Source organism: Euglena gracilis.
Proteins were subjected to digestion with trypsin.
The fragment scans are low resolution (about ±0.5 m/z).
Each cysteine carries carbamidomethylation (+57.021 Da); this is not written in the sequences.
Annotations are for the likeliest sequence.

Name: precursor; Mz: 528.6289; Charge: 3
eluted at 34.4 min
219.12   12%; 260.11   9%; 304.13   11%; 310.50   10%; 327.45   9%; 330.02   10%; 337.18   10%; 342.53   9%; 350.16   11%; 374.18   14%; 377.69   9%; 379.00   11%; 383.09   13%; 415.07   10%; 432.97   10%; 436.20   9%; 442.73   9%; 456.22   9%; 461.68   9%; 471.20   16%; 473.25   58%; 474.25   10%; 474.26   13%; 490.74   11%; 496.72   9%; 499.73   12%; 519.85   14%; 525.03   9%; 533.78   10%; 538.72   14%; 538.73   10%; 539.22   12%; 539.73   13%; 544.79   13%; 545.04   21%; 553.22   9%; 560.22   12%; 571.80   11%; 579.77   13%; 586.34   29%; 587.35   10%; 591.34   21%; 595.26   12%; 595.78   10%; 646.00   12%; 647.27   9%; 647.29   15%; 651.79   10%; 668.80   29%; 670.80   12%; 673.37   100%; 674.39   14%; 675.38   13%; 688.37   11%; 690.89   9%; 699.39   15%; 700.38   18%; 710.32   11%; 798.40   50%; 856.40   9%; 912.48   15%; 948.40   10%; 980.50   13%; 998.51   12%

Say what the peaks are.
374.18 = y3+ +QAR, 473.25 = y4+ +V, 586.34 = y5+ +I, 673.37 = y6+ +S, 591.34 = y11++, 798.40 = b7+, 998.51 = b9+ +LS, 499.73 = b9++, 710.32 = b6-NH3+, 980.50 = b9-H2O+, 260.11 = a2+, 456.22 = b8++ or y4-NH3+, 699.39 = y13++ or a6+, 474.25 = y4+ 13C, 587.35 = y5+ 13C, 674.39 = y6+ 13C

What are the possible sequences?
WTDKPVALSIVQAR, confident, 99%

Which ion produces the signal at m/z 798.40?
Peak at m/z 798.40, assigned b7+: the first 7 residues (WTDKPVA), charge 1+.

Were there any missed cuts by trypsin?
Count: 0.